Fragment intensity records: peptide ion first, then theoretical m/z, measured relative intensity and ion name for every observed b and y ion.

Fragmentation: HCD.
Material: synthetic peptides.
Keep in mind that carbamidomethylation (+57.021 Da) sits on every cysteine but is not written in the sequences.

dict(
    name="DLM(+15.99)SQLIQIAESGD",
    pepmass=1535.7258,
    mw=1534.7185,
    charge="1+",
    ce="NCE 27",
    msms=[(591.24, 44, "b_5"), (704.33, 100, "b_6"), (719.32, 42, "y_7"), (817.41, 84, "b_7"), (945.47, 72, "b_8"), (945.49, 72, "y_9"), (1058.56, 64, "b_9"), (1129.59, 25, "b_10")]
)

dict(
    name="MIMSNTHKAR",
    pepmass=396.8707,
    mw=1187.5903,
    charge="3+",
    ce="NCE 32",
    msms=[(175.12, 100, "y_1"), (245.13, 13, "b_2"), (246.16, 22, "y_2"), (256.16, 12, "y_4 2+"), (306.68, 10, "y_5 2+"), (363.70, 22, "y_6 2+"), (374.25, 35, "y_3"), (407.22, 62, "y_7 2+"), (472.74, 59, "y_8 2+"), (511.31, 46, "y_4"), (612.36, 30, "y_5"), (726.40, 18, "y_6"), (813.43, 53, "y_7"), (944.47, 12, "y_8")]
)

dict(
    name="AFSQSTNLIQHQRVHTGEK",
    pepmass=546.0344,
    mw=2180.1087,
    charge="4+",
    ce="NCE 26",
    msms=[(147.11, 3, "y_1"), (219.11, 20, "b_2"), (306.14, 4, "b_3"), (333.18, 1, "y_3"), (434.22, 2, "y_4"), (444.91, 1, "y_11 3+"), (477.76, 2, "y_8 2+"), (520.62, 2, "y_13 3+"), (546.29, 45, "y_9 2+"), (554.30, 4, "y_14 3+"), (583.30, 27, "b_15 3+"), (583.31, 27, "y_15 3+"), (610.32, 11, "y_10 2+"), (626.00, 9, "y_16 3+"), (655.01, 100, "y_17 3+"), (666.86, 11, "y_11 2+"), (679.01, 1, "b_18 3+"), (704.03, 6, "y_18 3+"), (723.40, 6, "y_12 2+"), (736.33, 1, "b_7"), (780.42, 8, "y_13 2+"), (830.95, 8, "y_14 2+"), (874.45, 45, "b_15 2+"), (874.46, 45, "y_15 2+"), (938.49, 1, "y_16 2+")]
)

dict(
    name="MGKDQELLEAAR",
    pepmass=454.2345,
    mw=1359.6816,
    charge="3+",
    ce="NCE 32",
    msms=[(175.12, 31, "y_1"), (246.16, 10, "y_2"), (280.16, 2, "y_5 2+"), (317.16, 3, "b_3"), (317.19, 41, "y_3"), (345.15, 3, "b_6 2+"), (432.19, 7, "b_4"), (446.24, 100, "y_4"), (559.32, 96, "y_5"), (560.25, 4, "b_5"), (615.33, 13, "y_11 2+"), (672.40, 18, "y_6"), (689.29, 33, "b_6"), (801.45, 8, "y_7"), (802.38, 17, "b_7"), (929.51, 4, "y_8"), (1044.53, 12, "y_9")]
)